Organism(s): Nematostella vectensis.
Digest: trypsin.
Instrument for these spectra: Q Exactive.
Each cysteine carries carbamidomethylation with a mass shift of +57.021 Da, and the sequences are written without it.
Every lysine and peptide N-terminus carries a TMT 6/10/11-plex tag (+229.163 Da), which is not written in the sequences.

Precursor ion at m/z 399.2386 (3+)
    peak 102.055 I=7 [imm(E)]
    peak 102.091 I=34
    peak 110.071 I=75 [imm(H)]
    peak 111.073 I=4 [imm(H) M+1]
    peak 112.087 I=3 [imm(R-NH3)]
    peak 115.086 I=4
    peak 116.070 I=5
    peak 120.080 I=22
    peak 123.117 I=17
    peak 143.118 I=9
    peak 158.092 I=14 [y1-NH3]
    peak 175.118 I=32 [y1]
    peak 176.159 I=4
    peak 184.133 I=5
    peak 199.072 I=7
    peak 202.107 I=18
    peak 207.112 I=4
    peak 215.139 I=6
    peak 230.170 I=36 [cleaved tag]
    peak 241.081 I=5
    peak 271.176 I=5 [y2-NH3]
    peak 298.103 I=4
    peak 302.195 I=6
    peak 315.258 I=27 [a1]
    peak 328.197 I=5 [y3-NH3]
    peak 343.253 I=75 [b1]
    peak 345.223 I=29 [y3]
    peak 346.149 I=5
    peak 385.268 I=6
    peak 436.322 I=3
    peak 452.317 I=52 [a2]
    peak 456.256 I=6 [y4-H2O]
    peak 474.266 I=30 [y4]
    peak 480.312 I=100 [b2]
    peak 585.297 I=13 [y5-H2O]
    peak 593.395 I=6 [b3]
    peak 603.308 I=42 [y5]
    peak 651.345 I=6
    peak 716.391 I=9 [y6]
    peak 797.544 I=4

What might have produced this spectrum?
IHIEEGIR (0.99)

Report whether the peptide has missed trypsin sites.
None were missed.

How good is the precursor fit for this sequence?
Calculation gives m/z 399.2381, hence an error of +1.3 ppm.

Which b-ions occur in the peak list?
b1, b2 and b3.